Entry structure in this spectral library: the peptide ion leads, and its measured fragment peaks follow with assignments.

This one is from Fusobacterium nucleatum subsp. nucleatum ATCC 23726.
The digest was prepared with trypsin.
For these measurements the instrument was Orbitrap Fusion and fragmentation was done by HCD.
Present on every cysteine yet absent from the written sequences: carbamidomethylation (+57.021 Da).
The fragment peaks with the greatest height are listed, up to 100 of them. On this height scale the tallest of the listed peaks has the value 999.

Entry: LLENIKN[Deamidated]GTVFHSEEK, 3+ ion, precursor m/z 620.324
(157.06, 80)
(171.11, 143)
(173.13, 81)
(173.45, 111)
(174.09, 225)
(175.12, 120)
(184.07, 91)
(184.11, 66)
(197.13, 81)
(199.18, 999) = a2
(200.14, 203)
(201.12, 158)
(202.08, 303)
(212.10, 498)
(215.14, 471)
(225.10, 102)
(226.08, 157)
(227.18, 414) = b2
(228.13, 95)
(229.12, 73)
(234.15, 71)
(240.13, 94)
(242.19, 77)
(243.13, 181)
(244.09, 383)
(244.13, 66)
(258.15, 230) = y2-H2O
(262.12, 86)
(262.14, 91)
(272.12, 125)
(275.08, 105)
(276.16, 214) = y2
(279.15, 71)
(280.13, 67)
(285.14, 111)
(297.16, 275)
(298.14, 104)
(311.17, 184)
(315.15, 105) = y5^2
(315.17, 426)
(328.19, 93)
(357.18, 317) = int LEN
(385.21, 274)
(388.68, 112) = y6^2
(406.23, 160)
(410.15, 70)
(425.20, 91)
(428.25, 66)
(442.27, 74) = a4
(470.26, 165) = b4
(473.28, 113)
(482.23, 96)
(483.19, 75) = int HSEE
(485.28, 77) = int ENIK
(491.75, 116)
(492.23, 451) = y4
(500.27, 429)
(539.25, 280)
(543.29, 250)
(553.17, 125)
(555.35, 67) = a5
(576.22, 99)
(583.35, 102) = b5
(598.23, 107)
(602.33, 178)
(611.28, 137) = y5-H2O
(629.29, 485) = y5
(629.81, 69) = y11-H2O^2
(638.81, 168) = y11^2
(642.36, 260)
(648.34, 81)
(657.30, 80)
(689.36, 814)
(699.28, 672)
(702.35, 112)
(741.43, 317)
(758.35, 78) = y6-H2O
(776.36, 426) = y6
(788.43, 462)
(807.89, 75) = y14-H2O^2
(808.39, 83) = y14-H2O^2 13C
(812.36, 541)
(816.90, 83) = y14^2
(854.51, 109)
(860.45, 77)
(861.45, 87)
(873.44, 83) = y15^2
(875.43, 84) = y7
(885.45, 68)
(902.47, 500)
(925.45, 725)
(969.54, 261)
(984.54, 68) = b9
(999.52, 711)
(1002.42, 82)
(1033.50, 277) = y9
(1038.53, 139)
(1130.51, 160) = y10-H2O
(1148.52, 612) = y10
(1276.62, 175) = y11
Probability: 0.99

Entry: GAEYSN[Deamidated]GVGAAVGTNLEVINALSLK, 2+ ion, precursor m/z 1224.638
(159.11, 129)
(171.11, 126)
(173.46, 536)
(175.12, 222)
(185.09, 107)
(187.07, 104)
(187.11, 128)
(197.13, 117)
(201.12, 228)
(211.14, 116)
(212.10, 138)
(213.09, 268)
(215.14, 212)
(216.10, 112)
(227.10, 106)
(227.18, 110)
(228.13, 224) = int VGA
(229.12, 112)
(243.13, 151)
(246.18, 125)
(251.10, 134)
(254.15, 133) = int ALS-H2O
(258.11, 372) = b3
(260.09, 135) = int SN[Deamidated]G
(260.20, 161) = y2
(272.16, 108) = int ALS
(283.14, 276)
(286.14, 160)
(297.16, 104)
(298.18, 134)
(299.17, 189) = int INA
(311.17, 151)
(312.16, 311)
(326.17, 198)
(339.20, 102)
(342.13, 191)
(347.23, 349) = y3
(350.14, 219)
(355.20, 162)
(359.16, 113) = int SN[Deamidated]GV
(368.19, 115)
(383.19, 203)
(386.20, 139) = int GTNL
(398.24, 107) = int VINA
(413.20, 128)
(426.17, 403)
(455.26, 106)
(456.25, 122) = int NLEV
(460.31, 205) = y4
(469.21, 212)
(484.24, 161)
(496.28, 102)
(497.20, 160)
(515.25, 113)
(531.35, 231) = y5
(611.31, 210)
(614.32, 194)
(627.28, 139)
(644.36, 139)
(645.39, 681) = y6
(651.35, 116)
(662.24, 131) = b7-H2O
(678.35, 134)
(758.48, 534) = y7
(761.31, 189) = b8-H2O
(765.38, 178)
(779.32, 140) = b8
(786.40, 181)
(857.55, 253) = y8
(875.46, 129)
(895.45, 153)
(912.48, 126)
(986.59, 216) = y9
(1051.05, 302)
(1051.52, 734)
(1078.59, 111)
(1099.68, 105) = y10
(1103.57, 999)
(1120.60, 217)
(1159.63, 151)
(1160.60, 229) = y23^2
(1176.62, 115)
(1204.62, 410)
(1213.72, 144) = y11
(1247.67, 108)
(1265.64, 298)
(1267.66, 235)
(1314.76, 105) = y12
(1315.72, 174)
(1317.70, 181)
(1371.79, 629) = y13
(1374.72, 395)
(1390.80, 128)
(1392.19, 170)
(1400.78, 159)
(1470.85, 242) = y14
(1541.89, 276) = y15
(1646.78, 145)
(1669.95, 323) = y17
(1677.84, 119)
Probability: 0.95

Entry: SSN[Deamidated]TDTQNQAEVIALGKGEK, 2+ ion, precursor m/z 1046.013
(171.08, 73)
(173.45, 63)
(173.46, 180)
(175.12, 60)
(185.13, 49) = int IA
(186.12, 219) = int GK
(189.09, 157) = int N[Deamidated]T-CO
(197.13, 65)
(199.07, 69) = int N[Deamidated]T-H2O
(213.16, 62) = int VI
(217.08, 156) = int N[Deamidated]T
(226.08, 51)
(229.12, 70) = int EV
(230.11, 84) = int TQ
(243.11, 79) = int QN
(244.17, 94)
(284.20, 55) = int VIA
(286.10, 73)
(299.21, 61) = int LGK
(300.16, 52) = int AEV
(314.10, 99) = int N[Deamidated]TD-H2O
(315.17, 60) = y3-H2O
(327.13, 82)
(328.19, 51)
(332.11, 117) = int N[Deamidated]TD
(333.18, 427) = y3
(354.14, 54)
(372.19, 103) = int GKGE
(388.22, 54)
(390.20, 69)
(413.24, 93) = int AEVI
(415.15, 51)
(419.14, 55) = int SN[Deamidated]TD
(419.23, 61)
(427.26, 79)
(433.16, 85) = int N[Deamidated]TDT
(443.19, 68) = int NQAE
(443.26, 60) = y4-H2O
(461.27, 192) = y4
(470.15, 77)
(484.28, 62)
(485.27, 115)
(488.16, 89) = b5-H2O
(500.28, 81) = y5-H2O
(506.17, 69) = b5
(517.26, 63)
(518.29, 961) = y5
(543.21, 83)
(553.19, 67)
(556.31, 119)
(561.22, 71)
(589.21, 75) = b6-H2O
(606.24, 58)
(607.22, 56) = b6
(614.36, 63)
(631.38, 598) = y6
(664.33, 61)
(699.26, 102)
(702.42, 999) = y7
(717.27, 85) = b7-H2O
(735.28, 57) = b7
(793.93, 52)
(797.49, 50) = y8-H2O
(815.50, 513) = y8
(831.31, 54) = b8-H2O
(849.32, 53) = b8
(860.45, 84)
(861.46, 181)
(901.97, 67)
(914.57, 364) = y9
(958.99, 50) = y18^2
(960.35, 71) = b9-NH3
(977.38, 57) = b9
(981.44, 147)
(982.53, 300)
(1025.61, 53) = y10-H2O
(1027.56, 57)
(1030.58, 125)
(1031.40, 68) = b10-NH3
(1031.58, 179)
(1043.61, 368) = y10
(1057.63, 197)
(1058.63, 288)
(1114.65, 504) = y11
(1160.44, 54) = b11-NH3
(1198.72, 63)
(1224.70, 64) = y12-H2O
(1225.68, 118) = y12-NH3
(1242.71, 203) = y12
(1321.71, 56)
(1324.61, 59)
(1339.72, 76) = y13-NH3
(1356.75, 310) = y13
(1385.74, 93)
(1386.74, 119)
(1467.77, 63) = y14-NH3
(1468.78, 78) = y14-NH3 13C
(1484.81, 65) = y14
(1585.85, 54) = y15
(1700.88, 53) = y16
Probability: 0.90

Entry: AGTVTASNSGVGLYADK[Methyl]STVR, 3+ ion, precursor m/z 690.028
(158.09, 55) = y1-NH3
(159.08, 63) = int GT
(173.09, 142) = int TA
(173.13, 333) = int TV-CO
(173.46, 288)
(175.12, 371) = y1
(183.11, 119) = int TV-H2O
(184.11, 109)
(185.09, 89)
(186.12, 84)
(199.14, 108)
(201.12, 167) = int TV
(202.08, 129) = int SN
(202.12, 58) = a3
(212.10, 504) = b3-H2O
(212.14, 84)
(215.10, 60)
(217.14, 66)
(226.12, 97)
(229.12, 59)
(230.11, 397) = b3
(233.17, 67)
(240.13, 135)
(244.17, 67)
(245.13, 62)
(257.16, 60) = y2-NH3
(258.15, 135) = int DK[Methyl]
(259.10, 54) = int NSG
(260.12, 54) = int TAS
(266.15, 69)
(270.14, 63)
(276.16, 159)
(283.14, 142)
(283.18, 537)
(284.16, 66)
(301.15, 149) = int SGVG
(301.19, 94)
(311.17, 195) = b4-H2O
(313.15, 81)
(314.17, 320)
(328.13, 91)
(332.23, 169)
(346.21, 216)
(360.16, 117)
(366.18, 80)
(376.23, 142)
(394.21, 73)
(407.23, 144)
(412.22, 92) = b5-H2O
(414.24, 83)
(444.22, 74)
(447.26, 121)
(462.27, 148) = y4
(465.25, 63)
(474.29, 82)
(475.26, 51)
(475.30, 138)
(477.26, 77) = y8^2
(480.26, 51)
(533.80, 55) = y9^2
(545.28, 89)
(562.31, 325) = y10^2
(604.38, 537) = y5
(611.84, 130) = y11^2
(640.36, 199) = y12^2
(660.35, 278)
(661.35, 284)
(673.37, 54)
(680.85, 131)
(683.87, 261) = y13^2
(700.34, 87)
(717.37, 261)
(718.37, 309)
(719.40, 131) = y6
(723.87, 51)
(732.38, 82) = y14-NH3^2
(740.89, 198) = y14^2
(775.40, 102) = y15-H2O^2
(775.90, 136) = y15-NH3^2
(784.41, 569) = y15^2
(790.44, 330) = y7
(810.92, 53) = y16-H2O^2
(811.42, 104) = y16-NH3^2
(819.93, 444) = y16^2
(853.44, 52)
(861.45, 115) = y17-H2O^2
(870.45, 601) = y17^2
(881.44, 91)
(920.49, 73)
(936.48, 58) = y8-NH3
(953.51, 552) = y8
(1066.59, 158) = y9
(1106.59, 74) = y10-NH3
(1123.61, 999) = y10
(1221.61, 54)
(1222.67, 102) = y11
(1223.68, 112) = y11 13C
(1279.70, 251) = y12
(1366.73, 163) = y13
(1480.77, 61) = y14
Probability: 0.90